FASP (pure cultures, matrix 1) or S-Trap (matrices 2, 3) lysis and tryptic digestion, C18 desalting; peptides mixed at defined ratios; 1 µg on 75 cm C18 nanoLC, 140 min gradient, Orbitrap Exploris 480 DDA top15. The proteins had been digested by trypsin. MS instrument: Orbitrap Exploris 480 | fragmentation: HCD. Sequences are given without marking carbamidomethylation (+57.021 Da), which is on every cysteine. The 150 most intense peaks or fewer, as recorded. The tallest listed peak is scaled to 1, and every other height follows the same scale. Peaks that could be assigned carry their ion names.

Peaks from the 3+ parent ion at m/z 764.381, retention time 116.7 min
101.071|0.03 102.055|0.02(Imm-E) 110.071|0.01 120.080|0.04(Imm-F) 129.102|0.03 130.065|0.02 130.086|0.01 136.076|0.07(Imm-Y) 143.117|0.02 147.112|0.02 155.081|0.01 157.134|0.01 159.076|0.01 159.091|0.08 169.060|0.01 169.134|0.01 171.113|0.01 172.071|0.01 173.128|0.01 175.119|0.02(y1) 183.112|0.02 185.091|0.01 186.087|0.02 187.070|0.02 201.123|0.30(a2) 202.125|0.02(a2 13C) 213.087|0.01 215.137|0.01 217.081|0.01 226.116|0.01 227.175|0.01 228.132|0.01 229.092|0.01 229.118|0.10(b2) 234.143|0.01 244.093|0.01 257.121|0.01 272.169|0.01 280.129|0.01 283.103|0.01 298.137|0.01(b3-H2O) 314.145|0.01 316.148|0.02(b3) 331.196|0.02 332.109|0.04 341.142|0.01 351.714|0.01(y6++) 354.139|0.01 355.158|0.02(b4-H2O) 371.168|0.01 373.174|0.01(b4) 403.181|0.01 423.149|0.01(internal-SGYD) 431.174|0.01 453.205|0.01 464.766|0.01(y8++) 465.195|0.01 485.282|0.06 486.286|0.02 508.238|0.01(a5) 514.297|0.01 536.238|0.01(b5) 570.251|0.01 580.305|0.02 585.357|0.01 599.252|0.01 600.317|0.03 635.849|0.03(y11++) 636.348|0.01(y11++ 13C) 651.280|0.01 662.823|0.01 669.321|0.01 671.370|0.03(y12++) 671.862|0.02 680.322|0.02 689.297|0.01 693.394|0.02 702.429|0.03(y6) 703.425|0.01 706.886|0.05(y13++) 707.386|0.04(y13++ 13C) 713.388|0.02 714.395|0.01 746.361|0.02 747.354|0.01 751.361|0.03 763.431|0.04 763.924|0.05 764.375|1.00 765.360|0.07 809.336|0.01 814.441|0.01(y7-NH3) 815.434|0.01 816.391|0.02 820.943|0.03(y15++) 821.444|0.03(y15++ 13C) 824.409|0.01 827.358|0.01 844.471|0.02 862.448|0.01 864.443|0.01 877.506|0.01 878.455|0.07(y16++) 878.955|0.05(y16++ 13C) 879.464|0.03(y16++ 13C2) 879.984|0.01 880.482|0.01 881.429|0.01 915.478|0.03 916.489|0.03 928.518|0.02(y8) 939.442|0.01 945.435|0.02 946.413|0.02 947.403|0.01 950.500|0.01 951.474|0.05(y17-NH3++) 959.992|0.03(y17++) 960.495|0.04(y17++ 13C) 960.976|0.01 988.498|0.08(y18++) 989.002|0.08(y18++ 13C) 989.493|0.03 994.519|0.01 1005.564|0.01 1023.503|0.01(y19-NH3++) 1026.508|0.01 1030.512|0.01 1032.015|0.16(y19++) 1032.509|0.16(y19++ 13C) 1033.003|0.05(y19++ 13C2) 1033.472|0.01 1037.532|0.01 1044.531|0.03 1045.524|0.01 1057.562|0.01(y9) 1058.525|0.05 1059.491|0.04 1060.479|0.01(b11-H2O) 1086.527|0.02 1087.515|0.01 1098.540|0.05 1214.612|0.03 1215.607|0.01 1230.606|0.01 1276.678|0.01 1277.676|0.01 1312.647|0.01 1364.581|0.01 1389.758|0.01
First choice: DLSGYDDLAAGREPEPLGFLR
Confidence in the match: near certain
Modified residues: none | Chemical formula: C101H155N27O34 | Calculated mass: 2290.1230 Da | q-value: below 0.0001 | Precursor neutral mass: 2290.121 Da
Apparently also in the isolation window: GLGEM(+15.99)NAEQLWETTLDPNVR/3 at m/z 763.70, with 171.11: b2 | 485.28: y4 | 689.30: b7 | 1044.53: y9 | 1230.61: y10